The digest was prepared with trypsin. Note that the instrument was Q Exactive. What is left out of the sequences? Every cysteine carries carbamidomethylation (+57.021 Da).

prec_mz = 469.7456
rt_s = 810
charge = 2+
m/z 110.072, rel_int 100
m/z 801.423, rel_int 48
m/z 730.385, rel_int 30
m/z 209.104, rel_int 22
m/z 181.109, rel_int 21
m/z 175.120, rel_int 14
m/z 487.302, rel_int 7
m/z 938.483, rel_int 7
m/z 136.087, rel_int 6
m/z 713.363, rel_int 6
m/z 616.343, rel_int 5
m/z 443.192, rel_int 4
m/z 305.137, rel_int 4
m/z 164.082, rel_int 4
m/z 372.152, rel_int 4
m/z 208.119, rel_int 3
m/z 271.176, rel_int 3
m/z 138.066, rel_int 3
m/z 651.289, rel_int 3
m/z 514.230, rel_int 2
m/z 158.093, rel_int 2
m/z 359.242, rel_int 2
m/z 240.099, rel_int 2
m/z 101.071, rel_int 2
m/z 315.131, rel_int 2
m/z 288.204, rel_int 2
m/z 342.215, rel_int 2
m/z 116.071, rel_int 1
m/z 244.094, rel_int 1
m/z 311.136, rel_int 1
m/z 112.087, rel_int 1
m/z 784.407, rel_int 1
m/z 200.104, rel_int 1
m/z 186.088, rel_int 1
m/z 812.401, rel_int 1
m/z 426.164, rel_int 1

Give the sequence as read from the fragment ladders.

Precursor record: m/z 469.7456 | charge 2+ | neutral mass 937.477 Da.

y ladder, read from the C-terminal end, beginning with water plus a proton (19.018):
y1 175.120: +156.102 = R
y2 288.204: +113.084 = L/I
y3 359.242: +71.038 = A
y4 487.302: +128.060 = Q
y5 616.343: +129.041 = E
y6 730.385: +114.042 = N
y7 801.423: +71.038 = A
Last y ion to whole peptide (MH+): 137.06 = H

Beginning at a proton (1.007), read the b ions from the N-terminus:
b2 209.104: +208.097 = maybe A + H; order not shown
b? 651.289: +442.185 = unidentified residues
End of the b ladder to MH+ - H2O: 269.18 = maybe L/I + R; order not shown

Matched peptide: HANEQAIR. Calculated mass: 937.473 Da. Caveat: nothing in these steps tells L from I.

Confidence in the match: high, 99%
Fragment assignments:
y1	175.12
y2	288.20
y3	359.24
y4	487.30
y5	616.34
y6	730.39
y7	801.42
b2	209.10
b6	651.29
y1-17	158.09
y2-17	271.18
y3-17	342.22
y6-17	713.36
y7-17	784.41
b3-18	305.14
a2	181.11
precursor	938.48
internal-AN	186.09
internal-QA	200.10
internal-NE	244.09
internal-ANE	315.13
internal-NEQ	372.15
internal-ANEQ	443.19
Imm-Q	101.07
Imm-H	110.07
Imm-R-17	112.09